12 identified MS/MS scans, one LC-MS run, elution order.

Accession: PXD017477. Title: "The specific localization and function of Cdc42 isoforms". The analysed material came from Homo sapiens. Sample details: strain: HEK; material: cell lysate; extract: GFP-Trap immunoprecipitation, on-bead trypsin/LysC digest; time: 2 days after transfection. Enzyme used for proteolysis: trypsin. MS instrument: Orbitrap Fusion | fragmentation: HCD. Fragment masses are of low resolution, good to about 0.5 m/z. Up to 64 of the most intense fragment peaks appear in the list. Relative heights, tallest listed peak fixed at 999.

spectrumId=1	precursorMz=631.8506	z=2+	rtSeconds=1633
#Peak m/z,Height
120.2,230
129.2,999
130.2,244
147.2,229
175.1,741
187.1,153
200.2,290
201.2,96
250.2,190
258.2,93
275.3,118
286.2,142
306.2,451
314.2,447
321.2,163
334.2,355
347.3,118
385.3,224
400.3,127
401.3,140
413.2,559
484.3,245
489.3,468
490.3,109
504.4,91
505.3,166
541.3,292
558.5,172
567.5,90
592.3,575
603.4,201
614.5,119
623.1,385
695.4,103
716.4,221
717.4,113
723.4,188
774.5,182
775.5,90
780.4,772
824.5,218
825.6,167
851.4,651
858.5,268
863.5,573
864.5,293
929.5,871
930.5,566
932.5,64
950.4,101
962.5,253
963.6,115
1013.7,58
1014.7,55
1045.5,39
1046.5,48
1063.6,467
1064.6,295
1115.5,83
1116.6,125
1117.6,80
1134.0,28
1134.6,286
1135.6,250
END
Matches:
  KATVFLNPAACK (0.90)
From protein: Acylglycerol kinase, mitochondrial (AGK, Q53H12)
Annotation:
| m/z | ion |
|---|---|
| 129.2 | y1-H2O |
| 863.5 | y8 |
| 489.3 | y5 |
| 1063.6 | y10 |
| 623.1 | p-H2O^2 |
| 1064.6 | y10 M+1 |
| 864.5 | y8 M+1 |
| 200.2 | b2 |
| 1134.6 | y11 |
| 962.5 | y9 |
| 1135.6 | y11 M+1 |
| 120.2 | imm. F |
| 147.2 | y1 |
| 716.4 | y7 |
| 603.4 | y6 |
| 250.2 | y2 |
| 774.5 | b7 |
| 321.2 | y3 |
| 400.3 | b4 |
| 1116.6 | b11 |
| 963.6 | y9 M+1 |
| 717.4 | y7 M+1 |
| 490.3 | y5 M+1 |
| 775.5 | b7 M+1 |
| 1013.7 | b10 |
| 1046.5 | y10-NH3 |
| 1045.5 | y10-H2O |

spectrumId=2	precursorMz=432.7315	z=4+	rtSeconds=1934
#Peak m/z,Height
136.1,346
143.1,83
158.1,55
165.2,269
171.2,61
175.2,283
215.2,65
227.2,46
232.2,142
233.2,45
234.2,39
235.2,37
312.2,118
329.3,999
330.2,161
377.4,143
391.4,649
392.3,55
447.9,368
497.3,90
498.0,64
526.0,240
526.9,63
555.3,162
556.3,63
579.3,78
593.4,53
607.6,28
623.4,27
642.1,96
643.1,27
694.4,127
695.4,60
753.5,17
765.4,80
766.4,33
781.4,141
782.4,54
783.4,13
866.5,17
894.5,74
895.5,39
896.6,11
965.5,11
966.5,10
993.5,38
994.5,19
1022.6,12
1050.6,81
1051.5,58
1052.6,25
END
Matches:
  NFRHPEIVGYSVPGR (0.99)
PTMs: none
Intensity explained: 75%
From protein: Dynamin-binding protein (DNMBP, Q6XZF7)
Residues whose order the peaks leave open: N1-H4, P5-E6, S11-V12
Annotation:
| m/z | ion |
|---|---|
| 329.3 | y3 |
| 391.4 | b6^2 |
| 447.9 | b7^2 |
| 136.1 | imm. Y |
| 175.2 | y1 |
| 165.2 | y3^2 |
| 526.0 | b9^2 |
| 555.3 | b4 |
| 232.2 | y2 |
| 781.4 | b6 |
| 312.2 | y3-NH3 |
| 642.1 | b11-H2O^2 |
| 497.3 | b8^2 or y5-H2O |
| 1050.6 | b9 |
| 894.5 | b7 |
| 556.3 | b4 M+1 |
| 1051.5 | b9 M+1 |
| 158.1 | y1-NH3 |
| 782.4 | b6 M+1 |
| 895.5 | b7 M+1 |
| 993.5 | b8 |
| 607.6 | b10^2 |
| 994.5 | b8 M+1 |

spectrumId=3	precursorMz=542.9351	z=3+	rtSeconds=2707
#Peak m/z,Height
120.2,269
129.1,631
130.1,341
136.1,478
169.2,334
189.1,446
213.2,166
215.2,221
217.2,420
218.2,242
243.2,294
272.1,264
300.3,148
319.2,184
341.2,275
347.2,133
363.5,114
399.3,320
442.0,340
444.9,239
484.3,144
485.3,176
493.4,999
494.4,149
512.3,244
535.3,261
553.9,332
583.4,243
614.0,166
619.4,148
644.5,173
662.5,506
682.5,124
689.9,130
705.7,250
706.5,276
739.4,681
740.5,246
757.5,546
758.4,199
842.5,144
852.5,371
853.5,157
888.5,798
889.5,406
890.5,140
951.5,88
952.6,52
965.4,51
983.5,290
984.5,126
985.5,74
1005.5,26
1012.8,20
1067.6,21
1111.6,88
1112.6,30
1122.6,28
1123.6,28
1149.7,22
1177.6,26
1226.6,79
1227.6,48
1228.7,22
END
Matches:
  ICSPDKMIGFSETAK (0.90)
From protein: Vesicle-fusing ATPase (NSF, P46459)
Annotation:
| m/z | ion |
|---|---|
| 888.5 | b8 |
| 739.4 | y7 |
| 129.1 | y1-H2O |
| 757.5 | y14^2 |
| 662.5 | y12^2 |
| 189.1 | a2 |
| 217.2 | b2 |
| 889.5 | b8 M+1 |
| 852.5 | y8 |
| 442.0 | y12^3 |
| 983.5 | y9 |
| 120.2 | imm. F |
| 535.3 | y5 |
| 705.7 | b13^2 or y13^2 |
| 740.5 | y7 M+1 |
| 218.2 | y2 |
| 444.9 | b8^2 |
| 319.2 | y3 |
| 644.5 | b6 |
| 614.0 | y11^2 |
| 853.5 | y8 M+1 |
| 984.5 | y9 M+1 |
| 682.5 | y6 |
| 1111.6 | y10 |
| 1226.6 | y11 |
| 1227.6 | y11 M+1 |
| 1112.6 | y10 M+1 |

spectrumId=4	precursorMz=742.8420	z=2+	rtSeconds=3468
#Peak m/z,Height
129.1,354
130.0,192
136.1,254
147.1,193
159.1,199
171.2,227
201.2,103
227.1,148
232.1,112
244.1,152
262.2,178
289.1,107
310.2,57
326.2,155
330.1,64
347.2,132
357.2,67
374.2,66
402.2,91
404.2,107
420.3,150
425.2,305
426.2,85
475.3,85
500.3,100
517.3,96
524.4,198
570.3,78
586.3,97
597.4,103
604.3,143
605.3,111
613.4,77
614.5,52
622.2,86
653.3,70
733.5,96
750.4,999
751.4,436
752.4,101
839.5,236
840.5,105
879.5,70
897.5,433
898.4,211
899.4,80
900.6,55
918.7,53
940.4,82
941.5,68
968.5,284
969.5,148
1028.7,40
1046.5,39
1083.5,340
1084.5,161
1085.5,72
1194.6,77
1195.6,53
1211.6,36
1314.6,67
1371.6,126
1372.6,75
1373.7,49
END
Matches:
  LGCQDAFPEVYDK (0.90)
From protein: Delta(24)-sterol reductase (DHCR24, Q15392)
Annotation:
| m/z | ion |
|---|---|
| 750.4 | y6 |
| 751.4 | y6 M+1 |
| 897.5 | y7 |
| 129.1 | y1-H2O |
| 1083.5 | y9 |
| 425.2 | y3 |
| 968.5 | y8 |
| 136.1 | imm. Y |
| 171.2 | b2 |
| 898.4 | y7 M+1 |
| 524.4 | y4 |
| 147.1 | y1 |
| 262.2 | y2 |
| 1084.5 | y9 M+1 |
| 244.1 | y2-H2O |
| 969.5 | y8 M+1 |
| 1371.6 | y12 |
| 597.4 | y10-H2O^2 |
| 500.3 | b5-NH3 |
| 517.3 | b5 |
| 402.2 | b4 |
| 426.2 | y3 M+1 |
| 570.3 | b6-H2O |
| 1194.6 | y10-NH3 |
| 1372.6 | y12 M+1 |
| 653.3 | y5 |
| 879.5 | y7-H2O |
| 1314.6 | y11 |
| 374.2 | a4 |
| 1211.6 | y10 |

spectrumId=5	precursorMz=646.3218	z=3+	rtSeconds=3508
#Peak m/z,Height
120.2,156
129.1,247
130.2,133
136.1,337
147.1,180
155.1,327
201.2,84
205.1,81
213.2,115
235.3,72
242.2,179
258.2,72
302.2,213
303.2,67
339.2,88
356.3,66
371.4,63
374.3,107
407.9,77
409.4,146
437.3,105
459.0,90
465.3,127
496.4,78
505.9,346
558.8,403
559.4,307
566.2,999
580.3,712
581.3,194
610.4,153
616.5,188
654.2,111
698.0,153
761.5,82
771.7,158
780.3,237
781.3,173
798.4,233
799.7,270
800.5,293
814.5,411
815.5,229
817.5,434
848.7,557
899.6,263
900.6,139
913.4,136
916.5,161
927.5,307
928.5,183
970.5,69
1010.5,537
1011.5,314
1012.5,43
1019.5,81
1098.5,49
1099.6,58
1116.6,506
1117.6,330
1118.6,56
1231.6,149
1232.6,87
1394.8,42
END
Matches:
  AGLPGFYDPCVGEEKNLK (0.90)
From protein: DnaJ homolog subfamily C member 11 (DNAJC11, Q9NVH1)
Annotation:
| m/z | ion |
|---|---|
| 566.2 | y15^3 |
| 580.3 | b12-H2O^2 |
| 848.7 | y15^2 |
| 1116.6 | y10 |
| 817.5 | y7 |
| 558.8 | y10^2 |
| 136.1 | imm. Y |
| 1117.6 | y10 M+1 |
| 899.6 | y8-NH3 |
| 129.1 | b2 |
| 616.5 | y11^2 |
| 147.1 | y1 |
| 242.2 | b3 |
| 916.5 | y8 |
| 771.7 | y13^2 |
| 120.2 | imm. F |
| 698.0 | y12^2 |
| 1231.6 | y11 |
| 409.4 | y7^2 |
| 900.6 | y8-NH3 M+1 |
| 654.2 | b13^2 |
| 374.3 | y3 |
| 459.0 | y8^2 |
| 339.2 | b4 |
| 1232.6 | y11 M+1 |
| 1019.5 | y9 |
| 356.3 | y3-H2O |
| 1099.6 | y10-NH3 |
| 1098.5 | y10-H2O |
| 1394.8 | y12 |

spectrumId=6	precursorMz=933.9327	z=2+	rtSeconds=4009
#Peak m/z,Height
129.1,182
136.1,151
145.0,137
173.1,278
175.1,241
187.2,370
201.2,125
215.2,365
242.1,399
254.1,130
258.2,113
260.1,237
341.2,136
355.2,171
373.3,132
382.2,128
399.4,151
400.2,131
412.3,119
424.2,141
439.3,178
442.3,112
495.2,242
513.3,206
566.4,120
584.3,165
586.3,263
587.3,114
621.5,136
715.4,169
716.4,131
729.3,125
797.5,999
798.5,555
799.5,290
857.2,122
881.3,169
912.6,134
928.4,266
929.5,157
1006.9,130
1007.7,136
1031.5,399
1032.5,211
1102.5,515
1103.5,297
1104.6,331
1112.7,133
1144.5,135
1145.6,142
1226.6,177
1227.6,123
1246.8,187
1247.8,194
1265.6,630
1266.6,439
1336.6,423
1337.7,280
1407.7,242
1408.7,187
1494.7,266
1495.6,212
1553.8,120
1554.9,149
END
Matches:
  TASLSAAYACGGVEFYEK (0.90)
From protein: Transmembrane protein 177 (TMEM177, Q53S58)
Annotation:
| m/z | ion |
|---|---|
| 1265.6 | y11 |
| 1102.5 | y10 |
| 1266.6 | y11 M+1 |
| 1336.6 | y12 |
| 242.1 | b3-H2O |
| 1031.5 | y9 |
| 1103.5 | y10 M+1 |
| 1337.7 | y12 M+1 |
| 173.1 | b2 |
| 1494.7 | y14 |
| 928.4 | y8 |
| 586.3 | y4 |
| 1407.7 | y13 |
| 260.1 | b3 |
| 1495.6 | y14 M+1 |
| 1032.5 | y9 M+1 |
| 513.3 | b6-H2O |
| 1408.7 | y13 M+1 |
| 129.1 | y1-H2O |
| 439.3 | y3 |
| 355.2 | b4-H2O |
| 715.4 | y5 |
| 584.3 | b7-H2O |
| 929.5 | y8 M+1 |
| 136.1 | imm. Y |
| 145.0 | a2 |
| 373.3 | b4 |
| 587.3 | y4 M+1 |
| 258.2 | y2-H2O |
| 442.3 | b5-H2O |

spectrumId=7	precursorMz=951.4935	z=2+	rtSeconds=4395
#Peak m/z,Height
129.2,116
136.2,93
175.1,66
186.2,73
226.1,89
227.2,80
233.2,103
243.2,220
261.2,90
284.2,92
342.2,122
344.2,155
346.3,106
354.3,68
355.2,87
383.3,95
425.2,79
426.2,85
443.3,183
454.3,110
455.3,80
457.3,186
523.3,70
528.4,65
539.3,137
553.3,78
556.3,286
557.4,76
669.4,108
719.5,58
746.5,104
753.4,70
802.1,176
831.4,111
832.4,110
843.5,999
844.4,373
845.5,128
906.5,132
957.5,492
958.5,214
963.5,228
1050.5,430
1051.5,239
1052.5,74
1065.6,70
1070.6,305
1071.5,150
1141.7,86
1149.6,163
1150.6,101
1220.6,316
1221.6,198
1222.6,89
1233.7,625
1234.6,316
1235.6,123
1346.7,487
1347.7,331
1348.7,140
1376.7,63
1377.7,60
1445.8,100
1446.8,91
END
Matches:
  ITNQVIYLNPPIEECR (0.90)
From protein: Cytoplasmic dynein 1 heavy chain 1 (DYNC1H1, Q14204)
Annotation:
| m/z | ion |
|---|---|
| 843.5 | y7 |
| 1233.7 | y10 |
| 957.5 | y8 |
| 1346.7 | y11 |
| 844.4 | y7 M+1 |
| 1347.7 | y11 M+1 |
| 1234.6 | y10 M+1 |
| 1070.6 | y9 |
| 556.3 | b5 |
| 958.5 | y8 M+1 |
| 457.3 | b4 |
| 1071.5 | y9 M+1 |
| 539.3 | b5-NH3 |
| 669.4 | b6 |
| 746.5 | y6 |
| 1445.8 | y12 |
| 136.2 | imm. Y |
| 1446.8 | y12 M+1 |
| 261.2 | y2-NH3 |
| 557.4 | b5 M+1 |
| 175.1 | y1 |
| 528.4 | a5 |

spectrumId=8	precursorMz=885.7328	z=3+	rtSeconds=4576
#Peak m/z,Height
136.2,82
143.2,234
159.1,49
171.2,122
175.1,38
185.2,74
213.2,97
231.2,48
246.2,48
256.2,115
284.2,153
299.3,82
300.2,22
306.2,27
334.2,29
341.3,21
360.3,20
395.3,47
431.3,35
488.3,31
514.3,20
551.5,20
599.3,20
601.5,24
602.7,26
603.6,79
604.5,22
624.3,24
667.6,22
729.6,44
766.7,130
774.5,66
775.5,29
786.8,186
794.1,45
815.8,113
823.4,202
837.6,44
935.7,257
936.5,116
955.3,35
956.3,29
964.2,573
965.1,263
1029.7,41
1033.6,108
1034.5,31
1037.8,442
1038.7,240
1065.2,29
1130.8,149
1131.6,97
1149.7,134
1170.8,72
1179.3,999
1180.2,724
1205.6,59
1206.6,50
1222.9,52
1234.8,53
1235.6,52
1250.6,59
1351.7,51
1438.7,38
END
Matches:
  GIQPWFGPGEETNMGSWCYSRPR (0.90)
From protein: G-protein coupled receptor-associated sorting protein 2 (GPRASP2, Q96D09)
Annotation:
| m/z | ion |
|---|---|
| 1179.3 | y20^2 |
| 964.2 | y17^2 |
| 1037.8 | y18^2 |
| 935.7 | y16^2 |
| 143.2 | a2 |
| 823.4 | y21-H2O^3 or y21-NH3^3 |
| 786.8 | y20^3 |
| 1130.8 | y19^2 |
| 171.2 | b2 |
| 299.3 | b3 |
| 136.2 | imm. Y |
| 159.1 | imm. W |
| 794.1 | y13^2 |
| 175.1 | y1 |

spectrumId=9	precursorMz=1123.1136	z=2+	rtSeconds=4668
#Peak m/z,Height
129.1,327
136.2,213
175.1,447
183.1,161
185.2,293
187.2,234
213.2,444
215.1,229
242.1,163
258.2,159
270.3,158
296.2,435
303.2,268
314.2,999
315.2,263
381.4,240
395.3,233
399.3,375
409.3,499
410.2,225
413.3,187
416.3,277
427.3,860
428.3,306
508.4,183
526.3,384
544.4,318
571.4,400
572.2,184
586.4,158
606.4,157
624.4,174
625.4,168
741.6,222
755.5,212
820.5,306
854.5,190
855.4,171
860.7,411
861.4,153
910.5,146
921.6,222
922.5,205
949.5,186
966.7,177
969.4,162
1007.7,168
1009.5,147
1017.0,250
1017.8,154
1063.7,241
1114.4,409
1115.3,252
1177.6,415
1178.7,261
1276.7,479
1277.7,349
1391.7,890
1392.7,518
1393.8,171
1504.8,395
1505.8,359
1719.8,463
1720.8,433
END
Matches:
  VLTLVSQIDVNNEFEKLQR (0.99)
PTMs: none
Intensity explained: 69%
From protein: Nuclear pore complex protein Nup205 (NUP205, Q92621)
Residues whose order the peaks leave open: V1-L2, S6-Q7, F14-E15
Annotation:
| m/z | ion |
|---|---|
| 314.2 | b3 |
| 1391.7 | y11 |
| 427.3 | b4 |
| 1392.7 | y11 M+1 |
| 409.3 | b4-H2O |
| 1276.7 | y10 |
| 1719.8 | y14 |
| 175.1 | y1 |
| 213.2 | b2 |
| 296.2 | b3-H2O |
| 1720.8 | y14 M+1 |
| 1177.6 | y9 |
| 860.7 | y14^2 |
| 1114.4 | p-H2O^2 |
| 1504.8 | y12 |
| 526.3 | b5 |
| 399.3 | a4 or y3-NH3 |
| 1505.8 | y12 M+1 |
| 1277.7 | y10 M+1 |
| 544.4 | y4 |
| 428.3 | b4 M+1 |
| 820.5 | y6 |
| 185.2 | a2 |
| 416.3 | y3 |
| 303.2 | y2 |
| 1178.7 | y9 M+1 |
| 1017.0 | y17^2 |
| 1063.7 | y8 |
| 741.6 | b7 |
| 854.5 | b8 |
| 949.5 | y7 |
| 508.4 | b5-H2O |
| 966.7 | y16^2 |
| 969.4 | b9 |

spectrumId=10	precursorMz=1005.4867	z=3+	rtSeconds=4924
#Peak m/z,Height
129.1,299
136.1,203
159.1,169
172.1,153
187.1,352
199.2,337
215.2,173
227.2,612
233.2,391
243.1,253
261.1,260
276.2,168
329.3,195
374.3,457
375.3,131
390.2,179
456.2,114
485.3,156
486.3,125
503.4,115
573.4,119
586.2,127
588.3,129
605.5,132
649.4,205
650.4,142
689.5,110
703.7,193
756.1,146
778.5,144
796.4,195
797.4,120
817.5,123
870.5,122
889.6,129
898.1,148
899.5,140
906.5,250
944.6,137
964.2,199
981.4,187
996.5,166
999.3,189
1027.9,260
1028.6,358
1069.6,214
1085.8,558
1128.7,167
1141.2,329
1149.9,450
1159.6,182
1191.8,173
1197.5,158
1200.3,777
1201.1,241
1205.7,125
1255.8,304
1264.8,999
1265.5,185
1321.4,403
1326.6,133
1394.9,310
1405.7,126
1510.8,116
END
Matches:
  LLFIETQDGAETSVALEKYQEACENGR (0.90)
From protein: General transcription and DNA repair factor IIH helicase subunit XPD (ERCC2, P18074)
Annotation:
| m/z | ion |
|---|---|
| 1264.8 | y23^2 |
| 1200.3 | y22^2 |
| 227.2 | b2 |
| 1085.8 | y20^2 |
| 374.3 | b3 |
| 1149.9 | y21^2 |
| 1321.4 | y24^2 |
| 199.2 | a2 |
| 1394.9 | y25^2 |
| 1255.8 | y23-H2O^2 |
| 1027.9 | y19^2 |
| 906.5 | y8 |
| 1069.6 | y9 |
| 649.4 | y6 |
| 136.1 | imm. Y |
| 964.2 | y17^2 |
| 703.7 | b13^2 |
| 215.2 | y2-NH3 |
| 1197.5 | y10 |
| 756.1 | y13^2 |
| 778.5 | y7 |
| 899.5 | y16^2 |
| 1326.6 | y11 |
| 375.3 | b3 M+1 |
| 1405.7 | b13 |
| 817.5 | a7 |
| 1510.8 | y13 |
| 689.5 | a6 |

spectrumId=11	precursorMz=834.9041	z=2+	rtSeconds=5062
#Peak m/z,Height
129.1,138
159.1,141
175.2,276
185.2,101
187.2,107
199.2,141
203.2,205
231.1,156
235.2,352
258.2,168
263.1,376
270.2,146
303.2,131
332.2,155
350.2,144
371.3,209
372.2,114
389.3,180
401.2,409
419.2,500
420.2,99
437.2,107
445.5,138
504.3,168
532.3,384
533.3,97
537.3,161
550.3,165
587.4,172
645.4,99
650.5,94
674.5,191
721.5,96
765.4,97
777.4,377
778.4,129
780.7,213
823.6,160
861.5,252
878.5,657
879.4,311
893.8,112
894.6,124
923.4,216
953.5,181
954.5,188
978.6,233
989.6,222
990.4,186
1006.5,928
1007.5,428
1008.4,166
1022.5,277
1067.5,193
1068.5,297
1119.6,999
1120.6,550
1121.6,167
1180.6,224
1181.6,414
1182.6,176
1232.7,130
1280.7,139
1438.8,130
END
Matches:
  DFSSIIQTCSGNIQR (0.90)
From protein: Syntaxin-12 (STX12, Q86Y82)
Annotation:
| m/z | ion |
|---|---|
| 1119.6 | y10 |
| 1006.5 | y9 |
| 878.5 | y8 |
| 1120.6 | y10 M+1 |
| 419.2 | b4-H2O |
| 1007.5 | y9 M+1 |
| 532.3 | b5-H2O |
| 777.4 | y7 |
| 263.1 | b2 |
| 235.2 | a2 |
| 879.4 | y8 M+1 |
| 175.2 | y1 |
| 674.5 | y6 |
| 389.3 | y7^2 |
| 587.4 | y5 |
| 550.3 | b5 |
| 332.2 | b3-H2O |
| 350.2 | b3 |
| 303.2 | y2 |
| 1232.7 | y11 |
| 778.4 | y7 M+1 |
| 437.2 | b4 |
| 645.4 | b6-H2O |
| 420.2 | b4-H2O M+1 |
| 533.3 | b5-H2O M+1 |

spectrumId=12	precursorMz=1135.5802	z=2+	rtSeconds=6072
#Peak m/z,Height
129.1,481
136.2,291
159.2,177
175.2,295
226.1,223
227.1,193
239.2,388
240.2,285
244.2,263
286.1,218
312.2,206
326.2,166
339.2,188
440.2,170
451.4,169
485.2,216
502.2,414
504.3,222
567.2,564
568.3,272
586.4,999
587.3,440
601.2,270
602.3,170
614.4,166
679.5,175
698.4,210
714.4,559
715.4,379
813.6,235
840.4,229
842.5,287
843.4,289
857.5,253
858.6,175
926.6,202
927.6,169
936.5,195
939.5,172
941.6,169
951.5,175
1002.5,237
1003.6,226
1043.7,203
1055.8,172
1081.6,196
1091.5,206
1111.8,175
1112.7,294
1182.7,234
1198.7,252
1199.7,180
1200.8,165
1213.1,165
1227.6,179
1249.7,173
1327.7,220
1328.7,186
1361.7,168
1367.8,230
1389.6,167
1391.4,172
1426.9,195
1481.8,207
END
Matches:
  TALMTAAENGQTAAVEFLLYR (0.90)
PTMs: none
Intensity explained: 14%
From protein: Serine/threonine-protein phosphatase 6 regulatory ankyrin repeat subunit C (ANKRD52, Q8NB46)
Residues whose order the peaks leave open: T1-L3, M4-E8, G10-Q11, E16-L18, L19-Y20
Annotation:
| m/z | ion |
|---|---|
| 175.2 | y1 |
| 136.2 | imm. Y |
| 1182.7 | y10 |
| 1367.8 | y12 |
| 840.4 | y6 |
| 286.1 | b3 |
| 1481.8 | y13 |
| 1081.6 | y9 |
| 939.5 | y7 |
| 451.4 | y3 |